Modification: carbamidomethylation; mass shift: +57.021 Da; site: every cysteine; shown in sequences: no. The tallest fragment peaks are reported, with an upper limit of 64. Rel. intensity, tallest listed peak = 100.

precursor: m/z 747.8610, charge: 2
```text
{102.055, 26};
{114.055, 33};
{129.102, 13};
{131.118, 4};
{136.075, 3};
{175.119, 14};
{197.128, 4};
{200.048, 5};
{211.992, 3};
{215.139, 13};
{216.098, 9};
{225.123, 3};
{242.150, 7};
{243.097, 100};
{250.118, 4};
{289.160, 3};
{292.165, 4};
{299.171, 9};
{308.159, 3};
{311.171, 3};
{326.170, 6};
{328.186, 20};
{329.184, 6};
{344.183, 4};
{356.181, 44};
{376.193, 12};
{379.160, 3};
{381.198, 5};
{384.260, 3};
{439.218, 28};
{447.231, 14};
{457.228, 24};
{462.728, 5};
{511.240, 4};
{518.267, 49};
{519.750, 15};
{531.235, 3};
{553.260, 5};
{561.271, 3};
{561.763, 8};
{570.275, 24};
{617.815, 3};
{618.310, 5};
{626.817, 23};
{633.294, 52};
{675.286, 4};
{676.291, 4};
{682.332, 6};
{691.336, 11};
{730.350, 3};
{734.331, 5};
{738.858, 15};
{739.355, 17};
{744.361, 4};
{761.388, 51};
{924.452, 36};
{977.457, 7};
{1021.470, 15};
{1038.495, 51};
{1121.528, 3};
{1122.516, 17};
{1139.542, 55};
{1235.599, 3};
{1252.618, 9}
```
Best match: (ac)-AELTNYKDAASNR
Assignment confidence: 99%
Elemental formula: C62H99N19O24
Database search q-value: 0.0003
From protein: Leucine zipper protein 1 (Luzp1, Q8R4U7)
Protein positions: 2-14
Organism: Mus musculus
Peaks accounted for:
```text
{102.055, 26} (E immonium);
{114.055, 33} (b1);
{129.102, 13} (none);
{131.118, 4} (none);
{136.075, 3} (Y immonium);
{175.119, 14} (y1);
{197.128, 4} (LT-H2O internal);
{200.048, 5} (none);
{211.992, 3} (none);
{215.139, 13} (LT internal);
{216.098, 9} (TN internal);
{225.123, 3} (none);
{242.150, 7} (none);
{243.097, 100} (b2);
{250.118, 4} (none);
{289.160, 3} (y2);
{292.165, 4} (YK internal);
{299.171, 9} (none);
{308.159, 3} (none);
{311.171, 3} (LTN-H2O internal);
{326.170, 6} (ELT-H2O internal);
{328.186, 20} (a3);
{329.184, 6} (LTN internal);
{344.183, 4} (ELT internal);
{356.181, 44} (b3);
{376.193, 12} (y3);
{379.160, 3} (TNY internal);
{381.198, 5} (y7²⁺);
{384.260, 3} (none);
{439.218, 28} (b4-H2O);
{447.231, 14} (y4);
{457.228, 24} (b4);
{462.728, 5} (y8²⁺);
{511.240, 4} (y9-NH3²⁺);
{518.267, 49} (y5);
{519.750, 15} (y9²⁺);
{531.235, 3} (none);
{553.260, 5} (b5-H2O);
{561.271, 3} (y10-H2O²⁺);
{561.763, 8} (y10-NH3²⁺);
{570.275, 24} (y10²⁺);
{617.815, 3} (y11-H2O²⁺);
{618.310, 5} (y11-NH3²⁺);
{626.817, 23} (y11²⁺);
{633.294, 52} (y6);
{675.286, 4} (none);
{676.291, 4} (none);
{682.332, 6} (y12-H2O²⁺);
{691.336, 11} (y12²⁺);
{730.350, 3} (none);
{734.331, 5} (b6);
{738.858, 15} (p-H2O²⁺);
{739.355, 17} (p-NH3²⁺);
{744.361, 4} (y7-NH3);
{761.388, 51} (y7);
{924.452, 36} (y8);
{977.457, 7} (b8);
{1021.470, 15} (y9-NH3);
{1038.495, 51} (y9);
{1121.528, 3} (y10-H2O);
{1122.516, 17} (y10-NH3);
{1139.542, 55} (y10);
{1235.599, 3} (y11-NH3);
{1252.618, 9} (y11)
```

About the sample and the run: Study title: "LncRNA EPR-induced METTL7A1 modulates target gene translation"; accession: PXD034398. organism=Mus musculus. Peptides were generated by digestion with trypsin. The spectra were recorded on Q Exactive.